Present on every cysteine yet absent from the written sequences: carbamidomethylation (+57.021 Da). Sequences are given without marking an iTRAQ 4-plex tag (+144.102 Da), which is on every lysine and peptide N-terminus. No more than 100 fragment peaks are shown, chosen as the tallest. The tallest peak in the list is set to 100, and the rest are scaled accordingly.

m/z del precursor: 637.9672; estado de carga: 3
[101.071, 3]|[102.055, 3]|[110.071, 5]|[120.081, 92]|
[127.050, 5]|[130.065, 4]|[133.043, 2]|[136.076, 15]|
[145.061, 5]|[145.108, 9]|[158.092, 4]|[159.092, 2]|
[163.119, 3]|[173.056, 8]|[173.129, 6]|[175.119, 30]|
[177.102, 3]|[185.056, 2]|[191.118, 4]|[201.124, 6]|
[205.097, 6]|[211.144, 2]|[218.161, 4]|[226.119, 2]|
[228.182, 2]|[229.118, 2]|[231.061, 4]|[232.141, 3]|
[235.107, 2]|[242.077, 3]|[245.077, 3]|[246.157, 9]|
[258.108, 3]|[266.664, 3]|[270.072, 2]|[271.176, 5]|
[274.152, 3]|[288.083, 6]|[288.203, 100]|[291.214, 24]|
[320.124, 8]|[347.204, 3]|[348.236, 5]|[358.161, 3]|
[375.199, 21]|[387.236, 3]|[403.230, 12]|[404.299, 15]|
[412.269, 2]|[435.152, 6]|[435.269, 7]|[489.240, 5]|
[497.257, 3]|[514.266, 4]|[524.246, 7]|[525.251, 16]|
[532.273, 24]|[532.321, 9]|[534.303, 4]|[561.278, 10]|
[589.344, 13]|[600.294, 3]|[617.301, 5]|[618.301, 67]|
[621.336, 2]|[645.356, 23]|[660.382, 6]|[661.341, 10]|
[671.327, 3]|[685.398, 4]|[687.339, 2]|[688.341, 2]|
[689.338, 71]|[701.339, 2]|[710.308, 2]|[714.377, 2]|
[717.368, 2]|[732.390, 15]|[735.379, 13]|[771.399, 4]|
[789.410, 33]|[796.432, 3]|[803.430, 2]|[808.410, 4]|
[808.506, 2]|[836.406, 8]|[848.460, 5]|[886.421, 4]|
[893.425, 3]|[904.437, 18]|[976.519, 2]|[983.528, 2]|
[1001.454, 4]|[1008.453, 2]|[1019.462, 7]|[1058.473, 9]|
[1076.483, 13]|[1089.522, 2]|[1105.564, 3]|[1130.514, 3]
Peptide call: TEWGAFGDDGSLEDIR (very high, 99%)
PTMs: only the fixed ones
Chemical formula: C80[13C]3H122N21[15N]O30
Precursor mass error: +1.5 ppm
Bond coverage: 15 of 15
Organism: Mus musculus
Precursor neutral mass: 1910.880 Da
Termini: one end was not made by the enzyme
Residues the ladder does not order: none
Ion assignments: 175.119 y1, 288.203 y2, 403.230 y3, 532.273 y4, 645.356 y5, 732.390 y6, 789.410 y7, 904.437 y8, 1019.462 y9, 1076.483 y10, 246.157 b1, 375.199 b2, 561.278 b3, 618.301 b4, 689.338 b5, 836.406 b6, 893.425 b7, 1008.453 b8, 158.092 y1-NH3, 271.176 y2-NH3, 514.266 y4-H2O, 714.377 y6-H2O, 771.399 y7-H2O, 886.421 y8-H2O, 1001.454 y9-H2O, 1058.473 y10-H2O, 600.294 b4-H2O, 671.327 b5-H2O, 218.161 a1, 347.204 a2, 661.341 a5, 808.410 a6, 127.050 int GS-H2O, 145.061 int GS, 173.056 int GD, 173.129 int SL-CO, 177.102 int FG-CO, 201.124 int SL, 205.097 int FG, 229.118 int DI, 231.061 int DD, 245.077 int ED, 288.083 int GDD, 320.124 int FGD, 358.161 int LED, 435.152 int FGDD, 102.055 imm(E), 120.081 imm(F), 159.092 imm(W), 145.108 tag ion

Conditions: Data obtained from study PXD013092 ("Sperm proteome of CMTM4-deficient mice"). The sample analysed here came from Mus musculus. Sample details: material: sperm; itraq mix: Cmtm4 knockout and wild type. Digestion of the proteins employed trypsin. Data were collected on Q Exactive.